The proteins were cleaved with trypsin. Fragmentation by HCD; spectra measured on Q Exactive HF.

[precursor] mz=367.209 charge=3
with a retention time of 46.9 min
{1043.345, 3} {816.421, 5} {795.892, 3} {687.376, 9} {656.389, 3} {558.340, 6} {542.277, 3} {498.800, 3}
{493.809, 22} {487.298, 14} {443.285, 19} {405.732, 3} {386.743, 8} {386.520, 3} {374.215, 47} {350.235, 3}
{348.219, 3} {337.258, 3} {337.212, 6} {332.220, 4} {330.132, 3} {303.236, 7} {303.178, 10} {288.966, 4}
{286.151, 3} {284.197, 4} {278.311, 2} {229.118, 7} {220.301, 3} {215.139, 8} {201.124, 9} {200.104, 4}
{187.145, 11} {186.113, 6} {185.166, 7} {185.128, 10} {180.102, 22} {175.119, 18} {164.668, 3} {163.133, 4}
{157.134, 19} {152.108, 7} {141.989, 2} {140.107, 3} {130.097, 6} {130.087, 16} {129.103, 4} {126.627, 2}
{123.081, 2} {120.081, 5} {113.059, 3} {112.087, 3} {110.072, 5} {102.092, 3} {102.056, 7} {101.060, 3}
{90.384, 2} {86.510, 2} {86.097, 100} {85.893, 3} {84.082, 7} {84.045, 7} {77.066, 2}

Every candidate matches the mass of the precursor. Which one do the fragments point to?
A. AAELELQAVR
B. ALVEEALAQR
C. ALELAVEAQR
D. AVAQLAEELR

Option B. Matched b and y ions by option: 1 for A, 10 for B, 4 for C and 1 for D.

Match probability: 0.99
Peak labels: {"84.05": "immonium E-18", "86.10": "immonium L/I", "102.06": "immonium E", "112.09": "immonium R-17", "157.13": "a2", "175.12": "y1", "185.13": "b2", "200.10": "internal AQ", "201.12": "internal VE-28", "229.12": "internal VE", "284.20": "b3", "286.15": "y2-17", "303.18": "y2", "330.13": "internal EEA", "374.22": "y3", "487.30": "y4", "542.28": "b5", "558.34": "y5", "687.38": "y6", "816.42": "y7"}